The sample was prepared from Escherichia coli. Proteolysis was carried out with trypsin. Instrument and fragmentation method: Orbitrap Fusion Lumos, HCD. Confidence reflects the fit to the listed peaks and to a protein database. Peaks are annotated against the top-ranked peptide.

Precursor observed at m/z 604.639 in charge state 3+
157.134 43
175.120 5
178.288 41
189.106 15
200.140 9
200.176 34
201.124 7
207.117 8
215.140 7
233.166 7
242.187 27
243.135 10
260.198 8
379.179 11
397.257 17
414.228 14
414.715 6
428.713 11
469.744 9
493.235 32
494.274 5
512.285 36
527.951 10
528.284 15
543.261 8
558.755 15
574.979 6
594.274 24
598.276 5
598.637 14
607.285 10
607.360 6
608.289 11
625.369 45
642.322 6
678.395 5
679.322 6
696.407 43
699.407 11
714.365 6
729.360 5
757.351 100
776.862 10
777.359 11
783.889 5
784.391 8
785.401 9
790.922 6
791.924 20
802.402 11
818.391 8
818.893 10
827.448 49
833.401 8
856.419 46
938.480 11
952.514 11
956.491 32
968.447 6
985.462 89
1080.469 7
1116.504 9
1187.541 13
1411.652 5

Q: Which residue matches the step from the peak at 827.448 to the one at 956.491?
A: The observed gap, 129.043, agrees with the residue mass of glutamate (E), 129.043.

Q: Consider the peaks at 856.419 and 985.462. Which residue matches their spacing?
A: The gap equals 129.043 and corresponds to glutamate (E), which has a residue mass of 129.043.

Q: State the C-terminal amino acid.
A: Lysine [K].

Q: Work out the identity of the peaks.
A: 260.198: y(2), 397.257: y(3), 512.285: y(4), 625.369: y(5), 696.407: y(6), 827.448: y(7), 414.228: y(7) 2+, 956.491: y(8), 528.284: y(9) 2+, 642.322: b(6), 757.351: b(7), 379.179: b(7) 2+, 856.419: b(8), 428.713: b(8) 2+, 985.462: b(9), 493.235: b(9) 2+, 1116.504: b(10), 558.755: b(10) 2+, 1187.541: b(11), 594.274: b(11) 2+, 776.862: b(14) 2+, 833.401: b(15) 2+, 242.187: y(2)-H2O, 494.274: y(4)-H2O, 938.480: y(8)-H2O, 469.744: y(8)-H2O 2+, 729.360: a(7), 598.637: precursor-H2O 3+, 777.359: b(14) 2+ isotope

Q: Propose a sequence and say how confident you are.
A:
1. RPVSSDDVEMAIN[Deamidated]HIK (near certain)

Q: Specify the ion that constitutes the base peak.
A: mz=757.351; ion=b(7); description=the first 7 residues (RPVSSDD), charge 1+

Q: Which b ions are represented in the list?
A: b6, b7, b8, b9, b10, b11, b14 and b15.